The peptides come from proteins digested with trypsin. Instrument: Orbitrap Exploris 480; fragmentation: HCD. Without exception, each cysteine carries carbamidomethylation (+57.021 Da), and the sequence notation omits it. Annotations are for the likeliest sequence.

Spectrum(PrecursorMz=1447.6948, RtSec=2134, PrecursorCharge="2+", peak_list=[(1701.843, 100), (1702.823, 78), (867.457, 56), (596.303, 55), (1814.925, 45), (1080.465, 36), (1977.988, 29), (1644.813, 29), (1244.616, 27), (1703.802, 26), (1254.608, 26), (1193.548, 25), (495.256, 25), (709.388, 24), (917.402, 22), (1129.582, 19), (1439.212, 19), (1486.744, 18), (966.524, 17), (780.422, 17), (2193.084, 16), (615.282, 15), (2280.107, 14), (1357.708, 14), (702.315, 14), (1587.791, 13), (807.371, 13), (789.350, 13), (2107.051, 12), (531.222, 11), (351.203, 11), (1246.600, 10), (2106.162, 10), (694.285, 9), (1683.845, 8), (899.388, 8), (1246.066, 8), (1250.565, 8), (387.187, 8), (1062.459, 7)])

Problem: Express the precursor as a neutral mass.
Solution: Neutral mass: 2893.375 Da; formula: (m/z − 1.00728) × 2.

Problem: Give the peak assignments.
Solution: 351.20 y3 +GFK | 495.26 y5 +GS | 596.30 y6 +T | 709.39 y7 +I | 780.42 y8 +A | 867.46 y9 +S | 966.52 y10 +V | 1129.58 y11 +Y | 1244.62 y12 +D | 1357.71 y13 +I | 1486.74 y14 +E | 1587.79 y15 +T | 1644.81 y16 +G | 1701.84 y17 +G | 1814.93 y18 +L | 1977.99 y19 +Y | 2193.08 y21 +SQ | 2280.11 y22 +S | 1254.61 y24²⁺ +PM | 387.19 b4 | 615.28 b6 +PM | 702.32 b7 +S | 789.35 b8 +S | 917.40 b9 +Q | 1080.47 b10 +Y | 1193.55 b11 +L | 1250.57 b12 +G | 1683.85 y17-H2O | 899.39 b9-H2O | 1062.46 b10-H2O | 531.22 int PMSSQ | 694.29 int PMSSQY

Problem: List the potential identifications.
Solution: IASDPMSSQYLGGTEIDYVSAITGSGFK
Posterior probability: 99%

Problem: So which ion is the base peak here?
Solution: Peak m/z 1701.843 -> y17: the last 17 residues (GGTEIDYVSAITGSGFK), charge 1+.